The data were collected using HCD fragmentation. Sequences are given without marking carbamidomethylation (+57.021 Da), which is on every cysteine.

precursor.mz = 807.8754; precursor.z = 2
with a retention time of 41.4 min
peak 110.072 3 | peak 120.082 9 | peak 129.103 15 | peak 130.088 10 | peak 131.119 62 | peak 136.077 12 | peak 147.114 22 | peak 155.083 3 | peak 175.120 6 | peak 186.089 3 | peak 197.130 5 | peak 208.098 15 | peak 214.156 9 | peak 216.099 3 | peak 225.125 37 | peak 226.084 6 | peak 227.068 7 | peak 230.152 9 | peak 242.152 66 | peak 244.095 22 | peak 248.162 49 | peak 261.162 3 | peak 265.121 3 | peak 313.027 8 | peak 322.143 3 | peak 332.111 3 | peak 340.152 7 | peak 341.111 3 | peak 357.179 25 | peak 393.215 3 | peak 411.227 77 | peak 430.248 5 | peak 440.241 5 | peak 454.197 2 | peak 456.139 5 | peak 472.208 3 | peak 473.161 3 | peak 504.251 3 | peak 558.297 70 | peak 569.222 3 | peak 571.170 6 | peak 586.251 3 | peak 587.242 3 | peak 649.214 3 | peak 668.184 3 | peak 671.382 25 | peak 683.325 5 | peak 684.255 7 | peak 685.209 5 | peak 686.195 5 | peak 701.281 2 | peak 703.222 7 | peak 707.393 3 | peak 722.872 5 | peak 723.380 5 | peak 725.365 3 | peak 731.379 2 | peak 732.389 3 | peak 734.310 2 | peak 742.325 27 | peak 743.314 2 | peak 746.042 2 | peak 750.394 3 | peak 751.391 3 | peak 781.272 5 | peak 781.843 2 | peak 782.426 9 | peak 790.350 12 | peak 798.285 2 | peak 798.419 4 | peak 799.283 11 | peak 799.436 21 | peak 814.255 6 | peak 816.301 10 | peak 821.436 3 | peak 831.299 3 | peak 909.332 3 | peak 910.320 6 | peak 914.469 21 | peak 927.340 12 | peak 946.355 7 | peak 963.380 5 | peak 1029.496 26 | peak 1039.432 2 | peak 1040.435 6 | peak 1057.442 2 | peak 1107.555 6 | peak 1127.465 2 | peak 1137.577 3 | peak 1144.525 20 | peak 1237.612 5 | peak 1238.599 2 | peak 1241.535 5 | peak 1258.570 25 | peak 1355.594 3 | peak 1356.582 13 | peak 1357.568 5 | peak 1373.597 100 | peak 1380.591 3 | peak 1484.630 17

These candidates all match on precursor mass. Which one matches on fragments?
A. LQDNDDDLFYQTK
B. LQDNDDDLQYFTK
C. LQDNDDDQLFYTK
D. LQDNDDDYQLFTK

(C)

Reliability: 0.99
Fragment matches: 1373.597 y11+ | 411.227 y3+ | 558.297 y4+ | 242.152 b2+ | 248.162 y2+ | 225.125 b2-NH3+ | 742.325 y12-H2O++ | 1029.496 y8+ | 1258.570 y10+ | 671.382 y5+ | 357.179 b3+ | 244.095 internal-QD | 147.114 y1+ | 914.469 y7+ | 799.436 y6+ | 1144.525 y9+ | 1484.630 y12-NH3+ | 129.103 y1-H2O+ | 1356.582 y11-NH3+ | 927.340 b8-NH3+ | 136.077 immonium Y | 799.283 b7-NH3+ | 130.088 y1-NH3+ | 816.301 b7+ | 230.152 y2-H2O+ | 120.082 immonium F | 214.156 a2+ | 684.255 b6-NH3+ | 340.152 b3-NH3+ | 1040.435 b9-NH3+ | 1241.535 y10-NH3+ | 1355.594 y11-H2O+ | 393.215 y3-H2O+ | 472.208 internal-DDQL | 265.121 internal-YT | 569.222 b5-NH3+ | 504.251 internal-DQLF | 586.251 b5+ | 261.162 internal-LF | 216.099 internal-QD-CO | 454.197 b4-NH3+ | 1057.442 b9+ | 1039.432 b9-H2O+ | 701.281 b6+